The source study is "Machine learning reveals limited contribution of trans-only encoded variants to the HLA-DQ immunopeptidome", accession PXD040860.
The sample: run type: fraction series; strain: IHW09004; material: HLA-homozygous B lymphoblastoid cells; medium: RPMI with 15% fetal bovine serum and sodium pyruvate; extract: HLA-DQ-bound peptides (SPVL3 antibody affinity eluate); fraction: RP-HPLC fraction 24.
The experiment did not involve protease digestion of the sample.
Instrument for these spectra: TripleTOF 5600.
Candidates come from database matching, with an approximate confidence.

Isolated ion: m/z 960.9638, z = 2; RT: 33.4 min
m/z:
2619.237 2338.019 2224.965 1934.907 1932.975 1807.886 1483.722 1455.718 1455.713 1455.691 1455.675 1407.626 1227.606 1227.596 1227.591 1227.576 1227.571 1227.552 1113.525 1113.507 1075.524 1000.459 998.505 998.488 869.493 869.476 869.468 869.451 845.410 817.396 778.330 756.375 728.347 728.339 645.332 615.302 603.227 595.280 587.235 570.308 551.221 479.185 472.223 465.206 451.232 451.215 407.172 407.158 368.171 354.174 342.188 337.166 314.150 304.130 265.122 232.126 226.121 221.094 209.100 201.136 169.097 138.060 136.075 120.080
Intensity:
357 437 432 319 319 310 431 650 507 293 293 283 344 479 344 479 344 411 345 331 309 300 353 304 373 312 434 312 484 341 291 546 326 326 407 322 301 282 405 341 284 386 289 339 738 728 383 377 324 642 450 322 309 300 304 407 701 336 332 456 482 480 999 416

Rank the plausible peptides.
LDGQRWIEDNLDFSVN
Certainty: 0.99

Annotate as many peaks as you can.
232.126: y2 +VN | 1807.886: y15 | 570.308: b5 | 756.375: b6 +W | 869.468: b7 +I | 998.505: b8 +E | 1113.525: b9 +D | 1227.576: b10 +N | 1455.691: b12 +LD | 728.347: b12^2 | 845.410: b14^2 +FS | 120.080: imm(F)

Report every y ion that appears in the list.
y2 and y15.

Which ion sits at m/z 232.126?
m/z: 232.126 | Ion: y2 | Description: the last 2 residues (VN), charge 1+